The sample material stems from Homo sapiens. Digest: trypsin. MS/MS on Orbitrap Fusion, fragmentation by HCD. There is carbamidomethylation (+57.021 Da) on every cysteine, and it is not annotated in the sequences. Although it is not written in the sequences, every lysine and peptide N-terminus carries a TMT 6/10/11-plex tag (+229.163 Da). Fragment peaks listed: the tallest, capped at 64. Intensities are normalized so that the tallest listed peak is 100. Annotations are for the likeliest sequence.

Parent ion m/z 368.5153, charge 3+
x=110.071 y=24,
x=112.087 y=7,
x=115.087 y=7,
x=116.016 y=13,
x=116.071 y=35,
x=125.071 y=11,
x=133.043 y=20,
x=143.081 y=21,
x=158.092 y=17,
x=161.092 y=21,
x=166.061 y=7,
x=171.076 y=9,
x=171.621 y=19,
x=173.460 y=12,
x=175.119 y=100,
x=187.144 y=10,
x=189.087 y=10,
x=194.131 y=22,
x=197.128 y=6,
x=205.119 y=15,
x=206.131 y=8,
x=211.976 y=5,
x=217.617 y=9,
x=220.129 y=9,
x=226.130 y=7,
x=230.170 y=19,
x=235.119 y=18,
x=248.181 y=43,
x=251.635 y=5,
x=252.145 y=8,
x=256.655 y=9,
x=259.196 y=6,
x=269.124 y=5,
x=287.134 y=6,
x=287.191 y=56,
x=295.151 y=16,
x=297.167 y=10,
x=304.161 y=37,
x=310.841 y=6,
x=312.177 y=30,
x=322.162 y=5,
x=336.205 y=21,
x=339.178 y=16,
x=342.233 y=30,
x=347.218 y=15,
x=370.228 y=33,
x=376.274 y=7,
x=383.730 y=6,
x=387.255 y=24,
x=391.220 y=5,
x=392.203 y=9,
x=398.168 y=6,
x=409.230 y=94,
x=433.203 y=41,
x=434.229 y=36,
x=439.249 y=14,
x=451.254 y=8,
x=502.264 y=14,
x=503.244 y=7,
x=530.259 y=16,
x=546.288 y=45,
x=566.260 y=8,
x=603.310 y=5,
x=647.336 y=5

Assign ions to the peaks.
y1 +R (175.119) | y2 +H (312.177) | y3 +P (409.230) | y3^2+ (205.119) | b1 +G (287.191) | b2 +M(ox) (434.229) | y1-NH3 (158.092) | y2-NH3 (295.151) | y3-H2O (391.220) | y3-NH3 (392.203) | b2-CH4SO (370.228) | b3-CH4SO (530.259) | a1 (259.196) | a3 (566.260) | Imm-H (110.071) | Imm-R-NH3 (112.087) | Imm-C(cam) (133.043) | intact tag (230.170)

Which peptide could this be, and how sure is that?
GM(ox)CTPHR
Assignment confidence: 0.99

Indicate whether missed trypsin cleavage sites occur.
Zero.

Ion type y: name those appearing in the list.
y1, y2 and y3.